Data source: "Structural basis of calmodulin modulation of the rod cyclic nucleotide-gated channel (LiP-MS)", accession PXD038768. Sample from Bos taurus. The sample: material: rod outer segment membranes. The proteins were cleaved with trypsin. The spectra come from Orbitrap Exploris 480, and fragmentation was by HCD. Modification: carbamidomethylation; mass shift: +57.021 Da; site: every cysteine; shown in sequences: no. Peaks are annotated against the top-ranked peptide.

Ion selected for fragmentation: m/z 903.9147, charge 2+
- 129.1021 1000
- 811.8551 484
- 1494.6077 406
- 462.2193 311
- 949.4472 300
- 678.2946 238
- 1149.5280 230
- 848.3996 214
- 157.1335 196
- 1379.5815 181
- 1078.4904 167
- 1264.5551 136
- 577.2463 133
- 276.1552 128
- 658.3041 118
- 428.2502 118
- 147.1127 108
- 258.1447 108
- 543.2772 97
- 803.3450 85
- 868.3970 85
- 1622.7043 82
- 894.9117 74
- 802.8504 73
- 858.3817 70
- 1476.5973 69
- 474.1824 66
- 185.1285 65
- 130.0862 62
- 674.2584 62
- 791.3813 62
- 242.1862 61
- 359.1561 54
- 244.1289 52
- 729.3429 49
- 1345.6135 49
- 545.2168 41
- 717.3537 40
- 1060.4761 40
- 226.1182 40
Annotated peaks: y1-H2O+ 129.1021 | y1-NH3+ 130.0862 | y1+ 147.1127 | a2+ 157.1335 | b2+ 185.1285 | internal-LK 242.1862 | internal-KD 244.1289 | y2-H2O+ 258.1447 | y2+ 276.1552 | internal-KDD 359.1561 | b4+ 428.2502 | y4+ 462.2193 | internal-KDDD 474.1824 | b5+ 543.2772 | y5+ 577.2463 | b6+ 658.3041 | y6+ 678.2946 | b7+ 729.3429 | y7+ 791.3813 | y15-H2O++ 802.8504 | y15-NH3++ 803.3450 | y15++ 811.8551 | y8+ 848.3996 | b8+ 858.3817 | y16++ 868.3970 | prec-H2O++ 894.9117 | y9+ 949.4472 | y10-H2O+ 1060.4761 | y10+ 1078.4904 | y11+ 1149.5280 | y12+ 1264.5551 | b13+ 1345.6135 | y13+ 1379.5815 | y14-H2O+ 1476.5973 | y14+ 1494.6077 | y15+ 1622.7043
Leading candidate: ALKDDDAETGLTDGEEK (99%)
Calculated monoisotopic mass: 1805.8167 Da | Precursor mass error: -1.0 ppm | Bonds covered: 15 of 16 | Precursor neutral mass: 1805.815 Da